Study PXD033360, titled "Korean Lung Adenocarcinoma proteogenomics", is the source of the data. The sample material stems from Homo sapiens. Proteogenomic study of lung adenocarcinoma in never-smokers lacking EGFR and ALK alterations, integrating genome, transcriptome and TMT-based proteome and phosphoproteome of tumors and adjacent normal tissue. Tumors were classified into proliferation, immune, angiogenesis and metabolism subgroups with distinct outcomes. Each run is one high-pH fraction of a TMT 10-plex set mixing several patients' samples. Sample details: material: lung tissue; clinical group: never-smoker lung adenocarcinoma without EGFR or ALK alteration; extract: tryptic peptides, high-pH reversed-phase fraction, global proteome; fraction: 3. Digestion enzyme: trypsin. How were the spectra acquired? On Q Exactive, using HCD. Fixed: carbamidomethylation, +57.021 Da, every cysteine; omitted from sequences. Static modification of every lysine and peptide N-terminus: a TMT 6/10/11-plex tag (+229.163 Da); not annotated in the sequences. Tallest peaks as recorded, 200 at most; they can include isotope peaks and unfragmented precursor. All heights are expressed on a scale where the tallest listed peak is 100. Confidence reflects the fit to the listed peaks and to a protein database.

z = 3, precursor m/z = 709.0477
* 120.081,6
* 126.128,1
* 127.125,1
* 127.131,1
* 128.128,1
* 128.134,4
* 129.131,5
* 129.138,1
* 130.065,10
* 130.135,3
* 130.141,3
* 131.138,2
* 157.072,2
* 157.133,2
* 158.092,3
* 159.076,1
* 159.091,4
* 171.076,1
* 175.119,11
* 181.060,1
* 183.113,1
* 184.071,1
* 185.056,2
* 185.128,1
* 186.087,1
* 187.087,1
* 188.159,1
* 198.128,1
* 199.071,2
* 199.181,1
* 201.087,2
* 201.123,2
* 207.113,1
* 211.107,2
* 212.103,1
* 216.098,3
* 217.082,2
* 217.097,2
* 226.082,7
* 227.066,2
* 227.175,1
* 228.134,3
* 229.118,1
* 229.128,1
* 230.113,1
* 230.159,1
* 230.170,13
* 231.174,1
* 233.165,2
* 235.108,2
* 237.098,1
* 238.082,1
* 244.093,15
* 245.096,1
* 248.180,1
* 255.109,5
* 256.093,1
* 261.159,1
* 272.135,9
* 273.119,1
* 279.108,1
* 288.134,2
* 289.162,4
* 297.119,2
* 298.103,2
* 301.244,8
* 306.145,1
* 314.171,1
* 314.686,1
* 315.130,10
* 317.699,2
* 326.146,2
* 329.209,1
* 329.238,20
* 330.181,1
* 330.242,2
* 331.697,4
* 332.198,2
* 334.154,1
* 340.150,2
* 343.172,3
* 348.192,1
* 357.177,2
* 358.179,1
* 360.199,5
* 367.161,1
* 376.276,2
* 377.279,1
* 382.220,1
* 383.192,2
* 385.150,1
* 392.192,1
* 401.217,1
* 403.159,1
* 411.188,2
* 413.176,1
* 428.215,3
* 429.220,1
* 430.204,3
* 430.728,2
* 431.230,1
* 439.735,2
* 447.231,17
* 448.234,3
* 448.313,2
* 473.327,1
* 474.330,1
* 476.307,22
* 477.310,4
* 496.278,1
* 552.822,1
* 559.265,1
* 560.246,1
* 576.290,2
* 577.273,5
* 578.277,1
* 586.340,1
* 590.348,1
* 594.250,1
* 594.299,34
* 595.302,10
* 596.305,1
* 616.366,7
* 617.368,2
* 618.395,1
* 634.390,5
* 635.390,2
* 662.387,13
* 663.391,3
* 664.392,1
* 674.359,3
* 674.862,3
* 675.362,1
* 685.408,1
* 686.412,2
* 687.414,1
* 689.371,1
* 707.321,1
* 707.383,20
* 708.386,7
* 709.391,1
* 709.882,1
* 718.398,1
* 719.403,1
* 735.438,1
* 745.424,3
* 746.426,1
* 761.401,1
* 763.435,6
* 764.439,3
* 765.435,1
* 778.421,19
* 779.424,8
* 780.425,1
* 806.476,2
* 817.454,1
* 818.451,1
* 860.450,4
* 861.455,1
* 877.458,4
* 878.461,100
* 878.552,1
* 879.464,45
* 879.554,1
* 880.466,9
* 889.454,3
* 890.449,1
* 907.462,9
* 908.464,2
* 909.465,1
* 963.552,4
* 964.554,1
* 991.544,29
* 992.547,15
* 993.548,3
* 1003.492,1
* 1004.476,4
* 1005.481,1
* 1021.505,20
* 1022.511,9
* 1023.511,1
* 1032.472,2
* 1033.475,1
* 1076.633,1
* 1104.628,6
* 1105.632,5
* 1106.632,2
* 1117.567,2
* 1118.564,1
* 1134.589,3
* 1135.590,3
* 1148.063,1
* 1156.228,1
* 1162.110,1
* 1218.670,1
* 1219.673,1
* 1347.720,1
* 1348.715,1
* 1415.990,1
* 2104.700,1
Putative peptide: VFWTDIINEAIFSANR (99%)
Mods: only the fixed ones; Formula: C96[13C]4H150N23[15N]O27; Calculated mass: 2124.1207 Da; Backbone bonds with an ion: 15 of 15; Source protein: Low-density lipoprotein receptor (LDLR, P01130); Residues: 618-633; Species: Homo sapiens
Peak labels:
175.119 → y1
289.162 → y2
360.199 → y3
447.231 → y4
594.299 → y5
707.383 → y6
778.421 → y7
907.462 → y8
1021.505 → y9
1134.589 → y10
329.238 → b1
476.307 → b2
662.387 → b3
763.435 → b4
878.461 → b5
991.544 → b6
1104.628 → b7
1218.670 → b8
1347.720 → b9
158.092 → y1-NH3
272.135 → y2-NH3
343.172 → y3-NH3
429.220 → y4-H2O
430.204 → y4-NH3
576.290 → y5-H2O
577.273 → y5-NH3
689.371 → y6-H2O
761.401 → y7-NH3
889.454 → y8-H2O
1003.492 → y9-H2O
1004.476 → y9-NH3
1117.567 → y10-NH3
745.424 → b4-H2O
860.450 → b5-H2O
301.244 → a1
448.313 → a2
634.390 → a3
735.438 → a4
963.552 → a6
1076.633 → a7
157.133 → internal AI-CO
159.076 → internal SA
185.128 → internal AI
186.087 → internal AN
199.071 → internal TD-H2O
199.181 → internal II-CO
201.087 → internal EA
201.123 → internal DI-CO
207.113 → internal FS-CO
216.098 → internal NE-CO
217.082 → internal TD
217.097 → internal FS-H2O
226.082 → internal NE-H2O
227.175 → internal II
228.134 → internal IN
229.118 → internal DI
233.165 → internal IF-CO
235.108 → internal FS
244.093 → internal NE
255.109 → internal SAN-H2O
261.159 → internal IF
273.119 → internal SAN
288.134 → internal WT
297.119 → internal NEA-H2O
306.145 → internal FSA
314.171 → internal EAI
315.130 → internal NEA
330.181 → internal IFS-H2O
332.198 → internal AIF
334.154 → internal FW
348.192 → internal IFS
357.177 → internal INE
385.150 → internal WTD-H2O
403.159 → internal WTD
428.215 → internal INEA
120.081 → immonium F
159.091 → immonium W
230.170 → intact tag
126.128 → reporter ion
127.125 → reporter ion
127.131 → reporter ion
128.128 → reporter ion
128.134 → reporter ion
129.131 → reporter ion
129.138 → reporter ion
130.135 → reporter ion
130.141 → reporter ion
131.138 → reporter ion
231.174 → intact tag 13C
245.096 → internal NE 13C
330.242 → b1 13C
358.179 → internal INE 13C
448.234 → y4 13C
477.310 → b2 13C
578.277 → y5-NH3 13C
595.302 → y5 13C
596.305 → y5 13C2
635.390 → a3 13C
663.391 → b3 13C
664.392 → b3 13C2
708.386 → y6 13C
709.391 → y6 13C2
746.426 → b4-H2O 13C
764.439 → b4 13C
765.435 → b4 13C2
779.424 → y7 13C
780.425 → y7 13C2
861.455 → b5-H2O 13C
879.464 → b5 13C
880.466 → b5 13C2
908.464 → y8 13C
909.465 → y8 13C2
964.554 → a6 13C
992.547 → b6 13C
993.548 → b6 13C2
1005.481 → y9-NH3 13C
1022.511 → y9 13C
1023.511 → y9 13C2
1105.632 → b7 13C
1106.632 → b7 13C2
1118.564 → y10-NH3 13C
1135.590 → y10 13C
1219.673 → b8 13C
1348.715 → b9 13C